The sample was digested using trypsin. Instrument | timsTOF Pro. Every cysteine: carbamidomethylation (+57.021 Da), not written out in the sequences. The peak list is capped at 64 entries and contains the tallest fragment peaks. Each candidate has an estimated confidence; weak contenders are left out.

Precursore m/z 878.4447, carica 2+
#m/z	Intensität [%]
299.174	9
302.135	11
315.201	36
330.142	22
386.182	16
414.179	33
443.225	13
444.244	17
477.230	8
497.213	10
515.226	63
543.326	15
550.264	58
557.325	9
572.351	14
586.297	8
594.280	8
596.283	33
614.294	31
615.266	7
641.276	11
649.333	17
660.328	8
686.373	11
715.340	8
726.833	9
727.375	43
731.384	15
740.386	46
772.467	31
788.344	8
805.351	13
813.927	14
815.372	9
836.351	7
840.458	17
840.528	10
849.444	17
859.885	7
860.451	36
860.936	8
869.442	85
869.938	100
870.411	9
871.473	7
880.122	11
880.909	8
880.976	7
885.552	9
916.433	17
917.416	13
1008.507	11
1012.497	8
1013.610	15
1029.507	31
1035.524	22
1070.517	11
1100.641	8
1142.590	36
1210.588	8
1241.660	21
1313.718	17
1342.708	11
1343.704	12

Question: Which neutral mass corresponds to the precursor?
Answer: By the relation M = (m/z − 1.00728) × 2, M is 1754.875 Da.

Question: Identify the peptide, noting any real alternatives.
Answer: (+42.01)-SFHTVIIDDELEPAK [firm]

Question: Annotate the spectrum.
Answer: y3 315.201; a3 386.182; b3 414.179; y4 444.244; b4-18 497.213; b4 515.226; y5 557.325; a5 586.297; b5-18 596.283; b5 614.294; y6 686.373; b6 727.375; y13-18^2+ 731.384; y13^2+ 740.386; y14^2+ 813.927; b7 840.458; precursor-18^2+ 869.442; precursor-17^2+ 869.938; y8 916.433; y9-17 1012.497; y9 1029.507; b9 1070.517; y10 1142.590; y11 1241.660; y12 1342.708; y12 isotope 1343.704

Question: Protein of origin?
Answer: Uncharacterized protein (EDS130_LOCUS44768, A0A815VQR5, Adineta ricciae), residues 2 to 16.